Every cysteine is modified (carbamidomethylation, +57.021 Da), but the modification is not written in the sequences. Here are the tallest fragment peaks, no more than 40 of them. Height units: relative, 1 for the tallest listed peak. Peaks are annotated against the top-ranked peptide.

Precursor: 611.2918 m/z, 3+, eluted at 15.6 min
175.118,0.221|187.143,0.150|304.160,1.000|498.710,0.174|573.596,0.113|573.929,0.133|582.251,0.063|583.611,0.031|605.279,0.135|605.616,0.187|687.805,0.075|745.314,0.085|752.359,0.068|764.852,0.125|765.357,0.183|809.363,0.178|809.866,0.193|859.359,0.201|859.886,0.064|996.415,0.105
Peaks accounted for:
* 175.118 = y1
* 304.160 = y2
* 582.251 = y4
* 745.314 = y5
* 859.359 = y6
* 996.415 = y7
* 498.710 = y7++
* 687.805 = y10++
* 809.363 = y12++
* 859.886 = y13++
* 573.596 = y13+++
* 764.852 = b12++
* 187.143 = a2
* 605.616 = precursor-NH3+++
* 573.929 = y13+++ iso1
* 765.357 = b12++ iso1
* 809.866 = y12++ iso1
Plausible peptides:
1. LTDKSYKHNYYDER: 99%
Mods: none; Elemental formula: C81H118N22O27; Calculated monoisotopic mass: 1830.8537 Da; Precursor mass error: -0.1 ppm; Bond coverage: 9 of 13; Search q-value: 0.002; Order not fixed by the main ion series: D3-K4, S5-K7, Y11-D12

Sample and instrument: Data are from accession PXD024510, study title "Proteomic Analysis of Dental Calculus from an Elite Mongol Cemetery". Experimental condition: organism: Homo sapiens; material: dental calculus (archaeological); extract: SP3 protein extraction, trypsin digest. Protein cleavage by trypsin. Source instrument: Q Exactive.